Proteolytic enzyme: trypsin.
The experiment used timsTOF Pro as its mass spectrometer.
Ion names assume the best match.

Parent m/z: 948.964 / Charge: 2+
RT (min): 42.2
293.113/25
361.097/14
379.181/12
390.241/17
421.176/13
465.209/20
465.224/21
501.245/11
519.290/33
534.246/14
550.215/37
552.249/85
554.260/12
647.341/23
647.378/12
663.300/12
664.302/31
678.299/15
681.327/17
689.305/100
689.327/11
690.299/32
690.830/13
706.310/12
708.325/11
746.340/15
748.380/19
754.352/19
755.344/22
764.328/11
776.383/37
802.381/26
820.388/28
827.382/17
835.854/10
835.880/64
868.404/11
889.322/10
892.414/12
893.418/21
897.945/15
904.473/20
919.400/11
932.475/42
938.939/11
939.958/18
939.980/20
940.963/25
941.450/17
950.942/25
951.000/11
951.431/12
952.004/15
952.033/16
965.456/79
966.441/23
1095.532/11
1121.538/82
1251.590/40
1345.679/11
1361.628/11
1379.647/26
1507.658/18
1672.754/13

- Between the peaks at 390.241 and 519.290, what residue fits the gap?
  Gap of 129.049 observed, consistent with residue mass 129.043 for glutamate (E).

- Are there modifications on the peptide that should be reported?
  Yes: propionamide on C14.

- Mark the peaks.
  - 465.209: y4
- 552.249: y5 +S
- 689.305: y6 +H
- 802.381: y7 +I
- 965.456: y8 +Y
- 1121.538: y10 +GV
- 1507.658: y13 +EQE
- 754.352: y13(2+)
- 835.880: y14(2+) +Y
- 892.414: y15(2+) +I
- 390.241: b3 +IIY
- 519.290: b4 +E
- 647.341: b5 +Q
- 776.383: b6 +E
- 932.475: b8 +GV
- 1095.532: b9 +Y
- 1345.679: b11 +IH
- 1361.628: y12-NH3
- 904.473: a8
- 939.958: p-H2O(2+)
- 293.113: int YE
- 501.245: int YIHS
- 550.215: int YEQE

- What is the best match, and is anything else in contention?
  {"IIYEQEGVYIHSSC(pam)GK": "99%"}

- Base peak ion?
  The signal at m/z 689.305 corresponds to y6, namely the last 6 residues (HSSCGK), charge 1+.

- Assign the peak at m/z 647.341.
  The signal at m/z 647.341 corresponds to b5, namely the first 5 residues (IIYEQ), charge 1+.

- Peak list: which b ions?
  b3, b4, b5, b6, b8, b9 and b11.

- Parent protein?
  TBC1 domain family member 15 (TBC1D15, Q8TC07), residues 11 to 26.